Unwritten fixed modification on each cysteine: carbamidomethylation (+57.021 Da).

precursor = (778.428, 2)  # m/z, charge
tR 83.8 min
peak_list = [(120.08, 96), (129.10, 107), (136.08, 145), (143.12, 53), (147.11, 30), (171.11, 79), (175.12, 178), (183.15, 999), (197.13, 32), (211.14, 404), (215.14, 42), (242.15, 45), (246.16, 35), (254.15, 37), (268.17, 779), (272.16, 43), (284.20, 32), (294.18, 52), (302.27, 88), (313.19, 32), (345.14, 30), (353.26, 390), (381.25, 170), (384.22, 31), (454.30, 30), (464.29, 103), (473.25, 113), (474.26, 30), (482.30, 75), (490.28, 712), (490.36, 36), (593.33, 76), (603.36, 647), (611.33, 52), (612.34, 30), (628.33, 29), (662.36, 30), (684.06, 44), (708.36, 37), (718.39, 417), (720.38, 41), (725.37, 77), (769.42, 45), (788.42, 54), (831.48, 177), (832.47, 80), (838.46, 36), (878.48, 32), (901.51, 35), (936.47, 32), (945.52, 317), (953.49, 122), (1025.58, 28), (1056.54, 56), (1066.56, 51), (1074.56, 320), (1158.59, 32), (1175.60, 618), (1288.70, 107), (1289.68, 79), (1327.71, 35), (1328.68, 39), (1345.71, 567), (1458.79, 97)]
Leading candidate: PLGLTENIDIPFAR
Confidence: firm
Mods: none
Elemental formula: C71H114N18O21
Intensity explained: 88%
Bond coverage: 12 of 13
Source protein: Light harvesting complex protein (LHCP9, D8LMR8)
Location: 70-83
Peak annotations:
120.08,imm F
143.12,internal LG-CO
171.11,internal LG
175.12,y1+
183.15,a2+
197.13,internal LT-H2O
211.14,b2+
215.14,internal LT
246.16,y2+
254.15,internal GLT-H2O
268.17,b3+
272.16,internal GLT
284.20,internal LGL
345.14,internal TEN
353.26,a4+
381.25,b4+
454.30,a5+
464.29,b5-H2O+
473.25,y8++
482.30,b5+
490.28,y4+
593.33,b6-H2O+
603.36,y5+
611.33,b6+
708.36,b7-NH3+
718.39,y6+
725.37,b7+
769.42,precursor-H2O++
831.48,y7+
838.46,b8+
936.47,b9-NH3+
945.52,y8+
953.49,b9+
1056.54,y9-H2O+
1074.56,y9+
1158.59,y10-NH3+
1175.60,y10+
1288.70,y11+
1327.71,y12-H2O+
1328.68,y12-NH3+
1345.71,y12+
1458.79,y13+

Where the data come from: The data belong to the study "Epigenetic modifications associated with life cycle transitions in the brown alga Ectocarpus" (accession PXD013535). The sample originates from Ectocarpus siliculosus. Protease: trypsin. Recorded with HCD fragmentation (instrument: Q Exactive HF-X).